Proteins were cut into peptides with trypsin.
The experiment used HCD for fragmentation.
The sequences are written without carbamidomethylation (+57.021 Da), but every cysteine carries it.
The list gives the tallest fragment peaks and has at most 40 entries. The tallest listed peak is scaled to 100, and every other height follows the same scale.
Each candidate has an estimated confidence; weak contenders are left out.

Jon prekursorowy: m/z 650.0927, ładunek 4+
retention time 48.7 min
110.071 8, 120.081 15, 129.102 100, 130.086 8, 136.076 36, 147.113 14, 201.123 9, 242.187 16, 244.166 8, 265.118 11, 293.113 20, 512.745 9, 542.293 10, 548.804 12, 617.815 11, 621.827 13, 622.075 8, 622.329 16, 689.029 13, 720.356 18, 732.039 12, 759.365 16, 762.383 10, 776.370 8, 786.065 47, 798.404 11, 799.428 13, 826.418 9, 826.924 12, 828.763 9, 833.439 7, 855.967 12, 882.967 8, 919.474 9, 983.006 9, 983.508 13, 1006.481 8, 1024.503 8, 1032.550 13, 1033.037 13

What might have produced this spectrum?
1. LKYEVEALKEKLEHQYAQSYK | 99%

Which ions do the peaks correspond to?
110.071 immonium H, 129.102 y1-H2O, 130.086 y1-NH3, 136.076 immonium Y, 147.113 y1, 242.187 b2, 265.118 internal YE-CO, 293.113 internal YE, 512.745 y8^2+, 621.827 y20^4+, 622.075 y20^4+ iso1, 622.329 y20^4+ iso2, 759.365 y6, 762.383 y12^2+, 786.065 y19^3+, 826.418 y13^2+, 826.924 y13^2+ iso1, 828.763 y20^3+, 833.439 b7, 855.967 b14^2+, 882.967 y14^2+, 983.006 y16^2+, 983.508 y16^2+ iso1, 1006.481 y8-H2O, 1032.550 y17^2+